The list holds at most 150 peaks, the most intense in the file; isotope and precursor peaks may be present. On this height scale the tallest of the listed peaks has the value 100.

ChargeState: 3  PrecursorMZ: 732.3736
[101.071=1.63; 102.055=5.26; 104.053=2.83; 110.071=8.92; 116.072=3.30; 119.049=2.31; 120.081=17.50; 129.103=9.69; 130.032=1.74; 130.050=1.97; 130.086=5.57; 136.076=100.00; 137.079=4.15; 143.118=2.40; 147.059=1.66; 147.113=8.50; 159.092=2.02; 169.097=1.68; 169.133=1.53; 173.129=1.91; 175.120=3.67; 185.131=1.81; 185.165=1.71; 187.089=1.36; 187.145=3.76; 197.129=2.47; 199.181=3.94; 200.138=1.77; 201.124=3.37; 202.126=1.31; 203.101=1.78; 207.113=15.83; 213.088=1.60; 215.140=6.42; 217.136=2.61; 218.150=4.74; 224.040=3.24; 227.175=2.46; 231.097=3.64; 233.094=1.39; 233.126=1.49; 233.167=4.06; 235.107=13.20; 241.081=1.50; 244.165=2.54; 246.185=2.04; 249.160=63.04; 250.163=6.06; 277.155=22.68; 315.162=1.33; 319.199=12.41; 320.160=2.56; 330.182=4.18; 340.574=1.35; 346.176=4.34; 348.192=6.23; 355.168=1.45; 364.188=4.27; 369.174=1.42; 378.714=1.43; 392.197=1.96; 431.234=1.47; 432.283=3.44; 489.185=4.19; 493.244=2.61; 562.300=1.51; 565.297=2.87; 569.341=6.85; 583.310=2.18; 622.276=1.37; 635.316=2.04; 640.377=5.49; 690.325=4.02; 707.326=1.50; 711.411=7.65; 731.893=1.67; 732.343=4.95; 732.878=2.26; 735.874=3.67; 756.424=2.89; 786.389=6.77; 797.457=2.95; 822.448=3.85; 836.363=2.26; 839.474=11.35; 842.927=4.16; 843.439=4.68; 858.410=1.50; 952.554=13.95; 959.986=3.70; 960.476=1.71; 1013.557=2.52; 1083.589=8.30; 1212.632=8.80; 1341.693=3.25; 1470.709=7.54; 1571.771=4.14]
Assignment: YLSFLTEEEMLQAAHITAK
Reliability: 99%
Next best: none found
Chemical formula: C99H155N23O31S | Calculated monoisotopic mass: 2194.0980 Da | Error: +0.4 ppm | Matched intensity: 80% | From protein: HTH-type transcriptional repressor MdtR (mdtR, O32181) | Protein's organism: Bacillus subtilis | Stretches of unproven order: Y1-L2
Matched peaks: Y immonium 136.076 | a2 249.160 | b2 277.155 | F immonium 120.081 | internal SF-CO 207.113 | y9 952.554 | internal SF 235.107 | y3 319.199 | y8 839.474 | y1-H2O 129.103 | H immonium 110.071 | y11 1212.632 | y1 147.113 | y10 1083.589 | y7 711.411 | y13 1470.709 | y5 569.341 | y14^2+ 786.389 | internal LT 215.140 | internal LSF 348.192 | a2 13C 250.163 | y1-NH3 130.086 | y6 640.377 | E immonium 102.055 | y2 218.150 | b3-H2O 346.176 | b3 364.188 | internal TEEE 489.185 | internal LSF-H2O 330.182 | y15^2+ 842.927 | Y immonium 13C 137.079 | y14 1571.771 | y8-NH3 822.448 | internal LT-CO 187.145 | y17^2+ 959.986 | y13^2+ 735.874 | internal TE 231.097 | y4 432.283 | y2-NH3 201.124 | y12 1341.693 | M immonium 104.053 | b4-H2O 493.244 | internal LT-H2O 197.129 | internal TE-CO 203.101 | y2-H2O 200.138 | Q immonium 101.071 | internal TE-H2O 213.088

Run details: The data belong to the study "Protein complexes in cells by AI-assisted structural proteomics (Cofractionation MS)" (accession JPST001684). Organism: Bacillus subtilis subsp. subtilis str. 168. Experimental condition: strain: 168. Digestion was done with trypsin. Data acquired on Q Exactive.